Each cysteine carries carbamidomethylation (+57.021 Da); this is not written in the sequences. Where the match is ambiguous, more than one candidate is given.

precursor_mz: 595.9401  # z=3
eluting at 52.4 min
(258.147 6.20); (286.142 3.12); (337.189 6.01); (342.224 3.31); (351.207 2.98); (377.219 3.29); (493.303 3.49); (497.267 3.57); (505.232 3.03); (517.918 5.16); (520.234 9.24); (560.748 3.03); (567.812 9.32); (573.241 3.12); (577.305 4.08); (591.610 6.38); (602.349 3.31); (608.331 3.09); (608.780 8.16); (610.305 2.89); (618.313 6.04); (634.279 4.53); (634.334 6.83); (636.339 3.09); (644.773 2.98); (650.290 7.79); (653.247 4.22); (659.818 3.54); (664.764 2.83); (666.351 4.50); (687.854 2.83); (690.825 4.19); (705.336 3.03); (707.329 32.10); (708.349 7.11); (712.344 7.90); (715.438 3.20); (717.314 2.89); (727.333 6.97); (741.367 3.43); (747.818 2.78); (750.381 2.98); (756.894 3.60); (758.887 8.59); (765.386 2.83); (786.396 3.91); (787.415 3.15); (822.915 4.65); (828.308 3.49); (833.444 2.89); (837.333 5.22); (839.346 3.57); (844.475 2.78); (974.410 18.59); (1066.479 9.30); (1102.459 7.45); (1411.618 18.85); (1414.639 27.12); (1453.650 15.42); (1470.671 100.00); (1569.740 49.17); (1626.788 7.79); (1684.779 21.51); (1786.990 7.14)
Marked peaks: 520.23 y4 | 837.33 y6 | 974.41 y7 | 1102.46 y8 | 707.33 y11++ | 1470.67 y12 | 1569.74 y13 | 1684.78 y14 | 258.15 y2-H2O | 650.29 y10-NH3++ | 1453.65 y12-NH3 | 727.33 y12-NH3++ | 666.35 b7-H2O | 708.35 internal PTIQHM
Candidates, best first:
1) TDVGPTIQHMWDEEK [confident, 99%]
Mods: none | Cleavages seen: 8 of 14 | Order not fixed by the main ion series: P5-I7, M10-W11, D12-K15

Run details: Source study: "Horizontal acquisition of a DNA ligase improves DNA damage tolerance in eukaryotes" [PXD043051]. The biological material was derived from Adineta vaga. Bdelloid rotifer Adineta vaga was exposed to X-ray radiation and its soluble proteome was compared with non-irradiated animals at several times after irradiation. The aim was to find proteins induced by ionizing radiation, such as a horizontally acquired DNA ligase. The digestion used trypsin. Mass spectrometer: timsTOF Pro.